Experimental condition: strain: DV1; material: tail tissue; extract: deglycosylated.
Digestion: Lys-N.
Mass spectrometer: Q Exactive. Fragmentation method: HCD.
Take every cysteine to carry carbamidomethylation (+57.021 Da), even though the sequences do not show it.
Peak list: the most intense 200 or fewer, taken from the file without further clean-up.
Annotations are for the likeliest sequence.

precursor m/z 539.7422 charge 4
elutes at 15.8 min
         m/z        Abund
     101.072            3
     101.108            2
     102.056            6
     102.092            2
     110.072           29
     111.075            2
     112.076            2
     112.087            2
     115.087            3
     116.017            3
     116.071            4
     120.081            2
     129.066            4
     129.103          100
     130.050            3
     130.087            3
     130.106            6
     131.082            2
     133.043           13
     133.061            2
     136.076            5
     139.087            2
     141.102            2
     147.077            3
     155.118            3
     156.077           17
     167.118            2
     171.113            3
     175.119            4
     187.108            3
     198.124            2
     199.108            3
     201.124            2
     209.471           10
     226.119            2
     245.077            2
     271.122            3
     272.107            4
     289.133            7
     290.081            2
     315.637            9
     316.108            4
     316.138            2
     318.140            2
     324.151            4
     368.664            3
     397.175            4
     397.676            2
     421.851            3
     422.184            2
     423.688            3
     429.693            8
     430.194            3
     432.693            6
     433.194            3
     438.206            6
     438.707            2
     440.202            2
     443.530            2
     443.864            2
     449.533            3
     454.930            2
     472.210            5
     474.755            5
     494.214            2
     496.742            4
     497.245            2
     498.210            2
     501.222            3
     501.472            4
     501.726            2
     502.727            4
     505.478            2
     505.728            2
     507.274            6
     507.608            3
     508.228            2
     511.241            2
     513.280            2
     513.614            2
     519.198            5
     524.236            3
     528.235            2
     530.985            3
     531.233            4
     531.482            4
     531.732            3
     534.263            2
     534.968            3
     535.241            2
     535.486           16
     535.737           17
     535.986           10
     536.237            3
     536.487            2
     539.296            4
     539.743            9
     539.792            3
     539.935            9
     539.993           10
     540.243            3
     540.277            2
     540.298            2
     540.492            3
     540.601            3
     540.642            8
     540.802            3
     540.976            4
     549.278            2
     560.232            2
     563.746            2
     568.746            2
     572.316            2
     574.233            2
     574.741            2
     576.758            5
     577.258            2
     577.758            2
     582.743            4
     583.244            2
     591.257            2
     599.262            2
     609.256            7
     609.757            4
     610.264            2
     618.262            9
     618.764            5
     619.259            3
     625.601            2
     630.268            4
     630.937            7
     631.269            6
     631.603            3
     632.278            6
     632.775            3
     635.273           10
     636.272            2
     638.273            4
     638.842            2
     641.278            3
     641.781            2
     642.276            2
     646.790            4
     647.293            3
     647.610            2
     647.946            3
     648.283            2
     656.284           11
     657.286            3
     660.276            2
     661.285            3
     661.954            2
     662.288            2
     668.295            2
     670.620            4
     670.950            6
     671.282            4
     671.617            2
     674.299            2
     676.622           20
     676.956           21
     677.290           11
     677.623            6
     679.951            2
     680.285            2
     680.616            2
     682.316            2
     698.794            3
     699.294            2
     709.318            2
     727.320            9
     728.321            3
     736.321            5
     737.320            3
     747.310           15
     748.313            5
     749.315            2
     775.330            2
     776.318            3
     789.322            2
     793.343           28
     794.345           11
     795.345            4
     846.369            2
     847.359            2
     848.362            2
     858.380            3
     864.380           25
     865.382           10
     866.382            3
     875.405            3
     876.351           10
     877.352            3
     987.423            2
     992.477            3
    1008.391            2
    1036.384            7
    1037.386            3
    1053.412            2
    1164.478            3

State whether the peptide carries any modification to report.
No, there is none to report.

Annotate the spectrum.
imm H at 110.072, y6+ at 793.343, y7+ at 864.380, y16+++ 13C at 676.956, y16+++ at 676.622, parent-NH3++++ 13C at 535.737, y1+ at 156.077, parent-NH3++++ at 535.486, imm C(cam) at 133.043, y16+++ 13C2 at 677.290, y6+ 13C at 794.345, parent++++ 13C at 539.993, y7+ 13C at 865.382, parent-NH3++++ 13C2 at 535.986, y4+ at 635.273, b5-NH3++ at 315.637, parent++++ at 539.743, b7-NH3++ at 429.693, internal CK at 289.133, y7++ at 432.693, y16+++ 13C3 at 677.623, imm E at 102.056, b7++ at 438.206, y5+ at 736.321, internal SCRD at 519.198, y9++ at 576.758, y3+ at 472.210, imm Y at 136.076, y6++ at 397.175, b5++ at 324.151, b8++ at 502.727, b9++ at 582.743, b5-NH3+ at 630.268, internal AG at 129.066, y6+ 13C2 at 795.345, y8++ at 496.742, b10-NH3++ at 638.273, b10++ at 646.790, y2+ at 316.108, internal AG-CO at 101.072, y10++ at 641.278, b10++ 13C at 647.293, parent++++ 13C2 at 540.243, parent++++ 13C3 at 540.492, y7+ 13C2 at 866.382, b7-NH3+ at 858.380, y7++ 13C at 433.194, b9+ at 1164.478, y7-H2O++ at 423.688, y8+ at 992.477, b7-NH3++ 13C at 430.194, parent-NH3++++ 13C3 at 536.237, y5++ at 368.664, b7+ at 875.405, y15+++ 13C at 647.946, y6-NH3+ at 776.318, b2-NH3+ at 199.108, y5+ 13C at 737.320, y11++ at 698.794, b8-NH3++ at 494.214, y9++ 13C at 577.258, b9++ 13C at 583.244, y15+++ at 647.610, b5-NH3++ 13C at 316.138, y8++ 13C at 497.245, a1+ at 101.108, imm R-NH3 at 112.087, y4+ 13C at 636.272, y7-NH3+ 13C at 848.362, y6-H2O+ at 775.330, y7-NH3+ at 847.359, b2-H2O+ at 198.124, internal DE at 245.077, y10++ 13C at 641.781, y15+++ 13C2 at 648.283, y7-H2O+ at 846.369, y11++ 13C at 699.294, parent-H2O++++ at 535.241, y4++ at 318.140, b7++ 13C at 438.707, y6++ 13C at 397.676, y9++ 13C2 at 577.758, b11++ at 682.316, b9-NH3++ at 574.233, imm H 13C at 111.075, b8-NH3+ at 987.423, internal EC at 290.081

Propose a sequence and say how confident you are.
KSCRDIDECKAGTYRCH
Confidence in the match: confident, 99%
Alternative assignments: -

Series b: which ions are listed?
b5, b7, b8, b9, b10 and b11.